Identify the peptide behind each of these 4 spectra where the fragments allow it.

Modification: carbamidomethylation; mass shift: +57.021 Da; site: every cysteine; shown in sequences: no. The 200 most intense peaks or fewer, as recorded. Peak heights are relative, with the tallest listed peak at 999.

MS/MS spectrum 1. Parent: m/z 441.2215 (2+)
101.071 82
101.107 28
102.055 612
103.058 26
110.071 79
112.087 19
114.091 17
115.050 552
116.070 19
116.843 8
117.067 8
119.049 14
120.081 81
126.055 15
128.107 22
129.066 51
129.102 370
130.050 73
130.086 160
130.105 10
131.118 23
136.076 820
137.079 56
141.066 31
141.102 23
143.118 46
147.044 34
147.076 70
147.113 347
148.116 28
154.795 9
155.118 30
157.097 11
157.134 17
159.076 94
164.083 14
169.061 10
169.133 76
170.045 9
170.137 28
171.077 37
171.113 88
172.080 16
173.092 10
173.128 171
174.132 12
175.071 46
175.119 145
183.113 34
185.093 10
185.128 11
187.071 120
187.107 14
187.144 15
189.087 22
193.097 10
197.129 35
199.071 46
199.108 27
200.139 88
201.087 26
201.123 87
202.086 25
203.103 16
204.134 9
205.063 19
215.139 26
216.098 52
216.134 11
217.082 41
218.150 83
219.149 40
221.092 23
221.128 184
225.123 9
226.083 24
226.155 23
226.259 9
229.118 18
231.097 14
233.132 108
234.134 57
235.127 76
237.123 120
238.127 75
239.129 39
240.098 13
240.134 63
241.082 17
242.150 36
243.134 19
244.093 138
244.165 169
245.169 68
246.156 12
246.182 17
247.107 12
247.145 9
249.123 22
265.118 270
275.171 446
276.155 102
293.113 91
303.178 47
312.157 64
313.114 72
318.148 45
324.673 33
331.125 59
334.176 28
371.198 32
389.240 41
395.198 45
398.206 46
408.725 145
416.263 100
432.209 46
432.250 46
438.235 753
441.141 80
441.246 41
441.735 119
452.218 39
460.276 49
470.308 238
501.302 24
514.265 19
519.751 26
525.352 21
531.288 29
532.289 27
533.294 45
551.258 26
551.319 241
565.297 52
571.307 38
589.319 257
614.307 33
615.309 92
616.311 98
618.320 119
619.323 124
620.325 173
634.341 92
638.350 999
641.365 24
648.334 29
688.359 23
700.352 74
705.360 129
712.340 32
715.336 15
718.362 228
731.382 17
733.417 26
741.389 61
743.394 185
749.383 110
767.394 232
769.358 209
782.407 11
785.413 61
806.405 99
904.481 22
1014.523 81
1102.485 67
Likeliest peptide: GGESIYGAK
Probability: 99%
Backbone bonds with an ion: 7 of 8
Peak annotations: 147.11 [y_1], 218.15 [y_2], 275.17 [y_3], 438.24 [y_4], 551.32 [y_5], 638.35 [y_6], 767.39 [y_7], 115.05 [b_2], 244.09 [b_3], 331.13 [b_4], 129.10 [y_1-H2O], 130.09 [y_1-NH3], 200.14 [y_2-H2O], 201.12 [y_2-NH3], 749.38 [y_7-H2O], 806.41 [y_8-H2O], 226.08 [b_3-H2O], 313.11 [b_4-H2O], 216.10 [a_3], 101.07 [int GA-CO], 129.07 [int GA], 159.08 [int GE-CO], 169.06 [int GE-H2O], 187.07 [int GE], 189.09 [int ES-CO], 193.10 [int YG-CO], 199.07 [int ES-H2O], 217.08 [int ES], 221.09 [int YG], 334.18 [int IYG], 101.11 [imm K], 102.06 [imm E], 136.08 [imm Y], 103.06 [imm E isotope], 130.11 [y_1-H2O isotope], 137.08 [imm Y isotope], 148.12 [y_1 isotope]

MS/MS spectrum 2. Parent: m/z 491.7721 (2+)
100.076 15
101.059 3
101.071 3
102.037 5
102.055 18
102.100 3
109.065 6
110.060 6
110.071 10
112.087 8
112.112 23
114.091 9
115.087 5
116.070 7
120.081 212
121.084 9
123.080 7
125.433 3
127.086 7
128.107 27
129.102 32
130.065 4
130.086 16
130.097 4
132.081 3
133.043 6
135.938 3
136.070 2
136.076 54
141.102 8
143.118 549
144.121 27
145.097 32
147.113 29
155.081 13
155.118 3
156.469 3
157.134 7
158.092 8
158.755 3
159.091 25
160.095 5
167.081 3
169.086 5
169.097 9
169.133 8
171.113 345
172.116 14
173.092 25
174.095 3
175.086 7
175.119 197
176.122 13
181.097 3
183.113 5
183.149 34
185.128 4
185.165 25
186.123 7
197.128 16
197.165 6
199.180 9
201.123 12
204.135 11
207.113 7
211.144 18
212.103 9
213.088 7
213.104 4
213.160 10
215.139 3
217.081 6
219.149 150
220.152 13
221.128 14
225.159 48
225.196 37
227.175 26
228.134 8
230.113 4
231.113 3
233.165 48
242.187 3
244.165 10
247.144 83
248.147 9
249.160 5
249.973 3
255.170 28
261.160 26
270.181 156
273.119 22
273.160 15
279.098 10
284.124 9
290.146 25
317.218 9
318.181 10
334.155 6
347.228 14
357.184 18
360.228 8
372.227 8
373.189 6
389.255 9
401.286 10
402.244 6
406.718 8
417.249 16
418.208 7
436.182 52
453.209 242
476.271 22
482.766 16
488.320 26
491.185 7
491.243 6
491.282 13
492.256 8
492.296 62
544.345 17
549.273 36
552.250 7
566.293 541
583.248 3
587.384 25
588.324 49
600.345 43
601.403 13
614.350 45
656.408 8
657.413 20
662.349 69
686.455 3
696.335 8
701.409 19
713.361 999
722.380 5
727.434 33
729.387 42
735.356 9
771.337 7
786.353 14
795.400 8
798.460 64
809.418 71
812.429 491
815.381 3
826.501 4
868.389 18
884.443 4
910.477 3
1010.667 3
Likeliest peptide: GIVFIYDR
Probability: 95%
Backbone bonds with an ion: 6 of 7
Peak annotations: 175.12 [y_1], 290.15 [y_2], 453.21 [y_3], 566.29 [y_4], 713.36 [y_5], 357.18 [y_5²⁺], 812.43 [y_6], 406.72 [y_6²⁺], 171.11 [b_2], 270.18 [b_3], 417.25 [b_4], 158.09 [y_1-NH3], 273.12 [y_2-NH3], 436.18 [y_3-NH3], 696.34 [y_5-NH3], 795.40 [y_6-NH3], 143.12 [a_2], 242.19 [a_3], 389.26 [a_4], 482.77 [precursor-H2O²⁺], 185.17 [int IV-CO], 213.16 [int IV], 219.15 [int VF-CO], 233.17 [int FI-CO], 247.14 [int VF], 261.16 [int FI], 279.10 [int YD], 360.23 [int IVF], 112.09 [imm R-NH3], 120.08 [imm F], 136.08 [imm Y], 121.08 [imm F isotope], 144.12 [a_2 isotope], 172.12 [b_2 isotope], 176.12 [y_1 isotope], 220.15 [int VF-CO isotope], 248.15 [int VF isotope]

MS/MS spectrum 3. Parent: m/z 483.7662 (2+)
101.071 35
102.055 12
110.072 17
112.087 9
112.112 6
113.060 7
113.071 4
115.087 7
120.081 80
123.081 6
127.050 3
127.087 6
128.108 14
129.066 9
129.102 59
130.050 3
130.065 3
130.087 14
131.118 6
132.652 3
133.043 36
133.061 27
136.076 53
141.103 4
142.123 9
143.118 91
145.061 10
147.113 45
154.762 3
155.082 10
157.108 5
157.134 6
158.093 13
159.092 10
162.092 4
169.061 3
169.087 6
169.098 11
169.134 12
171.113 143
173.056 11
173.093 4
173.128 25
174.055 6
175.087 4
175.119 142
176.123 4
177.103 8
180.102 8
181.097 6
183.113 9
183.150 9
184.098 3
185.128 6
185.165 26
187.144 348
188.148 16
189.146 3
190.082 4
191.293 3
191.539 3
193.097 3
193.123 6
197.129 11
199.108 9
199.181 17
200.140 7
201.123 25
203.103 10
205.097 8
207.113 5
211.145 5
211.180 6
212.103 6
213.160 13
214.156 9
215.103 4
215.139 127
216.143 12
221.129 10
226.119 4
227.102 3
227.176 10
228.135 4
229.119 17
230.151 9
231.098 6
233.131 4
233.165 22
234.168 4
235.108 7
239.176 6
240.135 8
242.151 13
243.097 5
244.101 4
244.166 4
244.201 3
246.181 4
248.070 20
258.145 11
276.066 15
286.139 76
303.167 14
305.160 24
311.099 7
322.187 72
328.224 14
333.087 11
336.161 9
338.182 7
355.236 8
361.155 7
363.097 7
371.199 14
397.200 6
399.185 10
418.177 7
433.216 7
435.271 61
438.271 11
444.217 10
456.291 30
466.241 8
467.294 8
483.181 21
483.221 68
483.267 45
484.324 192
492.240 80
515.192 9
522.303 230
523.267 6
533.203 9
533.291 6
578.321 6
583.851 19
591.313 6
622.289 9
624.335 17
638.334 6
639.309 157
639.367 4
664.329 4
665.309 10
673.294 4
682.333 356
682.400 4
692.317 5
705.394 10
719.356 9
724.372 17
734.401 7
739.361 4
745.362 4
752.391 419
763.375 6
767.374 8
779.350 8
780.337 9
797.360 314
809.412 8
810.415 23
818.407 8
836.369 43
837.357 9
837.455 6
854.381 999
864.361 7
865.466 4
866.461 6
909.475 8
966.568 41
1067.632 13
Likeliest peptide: TILFSTER
Probability: 65%
Peak annotations: 175.12 [y_1], 492.24 [y_4], 639.31 [y_5], 752.39 [y_6], 215.14 [b_2], 328.22 [b_3], 157.11 [y_1-H2O], 158.09 [y_1-NH3], 197.13 [b_2-H2O], 187.14 [a_2], 102.06 [imm E], 112.09 [imm R-NH3], 120.08 [imm F], 176.12 [y_1 isotope], 188.15 [a_2 isotope], 216.14 [b_2 isotope]

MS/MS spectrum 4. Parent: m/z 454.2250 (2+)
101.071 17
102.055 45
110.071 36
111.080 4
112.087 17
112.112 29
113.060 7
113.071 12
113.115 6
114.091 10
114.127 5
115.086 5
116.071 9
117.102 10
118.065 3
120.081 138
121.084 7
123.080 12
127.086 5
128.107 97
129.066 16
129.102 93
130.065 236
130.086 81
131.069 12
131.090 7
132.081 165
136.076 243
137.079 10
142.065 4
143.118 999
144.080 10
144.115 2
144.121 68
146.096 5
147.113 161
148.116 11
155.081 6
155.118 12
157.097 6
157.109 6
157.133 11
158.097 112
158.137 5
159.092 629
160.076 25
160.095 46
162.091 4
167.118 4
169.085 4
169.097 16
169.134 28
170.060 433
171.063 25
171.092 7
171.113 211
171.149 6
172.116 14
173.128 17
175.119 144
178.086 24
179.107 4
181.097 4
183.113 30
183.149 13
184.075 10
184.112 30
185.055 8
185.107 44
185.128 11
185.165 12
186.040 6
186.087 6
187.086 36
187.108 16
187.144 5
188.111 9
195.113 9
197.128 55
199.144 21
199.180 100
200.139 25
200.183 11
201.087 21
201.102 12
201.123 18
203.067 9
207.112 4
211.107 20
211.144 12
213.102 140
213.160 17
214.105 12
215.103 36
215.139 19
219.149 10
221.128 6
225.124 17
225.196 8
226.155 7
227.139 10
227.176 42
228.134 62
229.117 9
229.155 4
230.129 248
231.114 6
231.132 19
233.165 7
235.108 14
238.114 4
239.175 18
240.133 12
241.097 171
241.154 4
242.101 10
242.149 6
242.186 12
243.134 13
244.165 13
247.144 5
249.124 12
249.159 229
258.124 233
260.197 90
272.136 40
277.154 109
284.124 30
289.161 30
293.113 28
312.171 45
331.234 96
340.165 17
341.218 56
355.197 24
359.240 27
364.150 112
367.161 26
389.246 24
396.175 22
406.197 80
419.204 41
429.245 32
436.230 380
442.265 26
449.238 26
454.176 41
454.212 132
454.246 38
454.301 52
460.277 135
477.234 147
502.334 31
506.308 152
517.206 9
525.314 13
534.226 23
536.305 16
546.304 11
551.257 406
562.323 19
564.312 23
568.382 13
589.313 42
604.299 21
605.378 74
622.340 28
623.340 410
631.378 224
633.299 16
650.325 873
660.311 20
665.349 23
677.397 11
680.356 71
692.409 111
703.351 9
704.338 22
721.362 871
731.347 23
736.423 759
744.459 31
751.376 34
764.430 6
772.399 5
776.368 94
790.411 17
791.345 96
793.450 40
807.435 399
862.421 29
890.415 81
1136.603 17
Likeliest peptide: WAVDFNR
Probability: 98%
Backbone bonds with an ion: 6 of 6
Peak annotations: 175.12 [y_1], 289.16 [y_2], 436.23 [y_3], 551.26 [y_4], 650.33 [y_5], 721.36 [y_6], 258.12 [b_2], 157.11 [y_1-H2O], 272.14 [y_2-NH3], 419.20 [y_3-NH3], 534.23 [y_4-NH3], 633.30 [y_5-NH3], 703.35 [y_6-H2O], 704.34 [y_6-NH3], 230.13 [a_2], 112.09 [imm R-NH3], 120.08 [imm F], 159.09 [imm W], 121.08 [imm F isotope], 160.10 [imm W isotope], 231.13 [a_2 isotope]

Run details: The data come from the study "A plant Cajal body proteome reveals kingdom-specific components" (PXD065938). Taxon: Nicotiana benthamiana. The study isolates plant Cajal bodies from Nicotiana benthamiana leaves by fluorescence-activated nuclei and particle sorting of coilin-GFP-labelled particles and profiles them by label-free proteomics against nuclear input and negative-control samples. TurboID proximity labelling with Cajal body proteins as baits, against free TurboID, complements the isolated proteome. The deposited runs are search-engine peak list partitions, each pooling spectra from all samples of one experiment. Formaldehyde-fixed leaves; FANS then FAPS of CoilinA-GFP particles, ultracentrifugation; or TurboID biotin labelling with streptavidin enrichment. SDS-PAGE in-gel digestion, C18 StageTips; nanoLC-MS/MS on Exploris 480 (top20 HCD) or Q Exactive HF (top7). The protease used was trypsin. These are deconvoluted peaks, so an ion of higher charge, the precursor included, can appear at its 1+ m/z.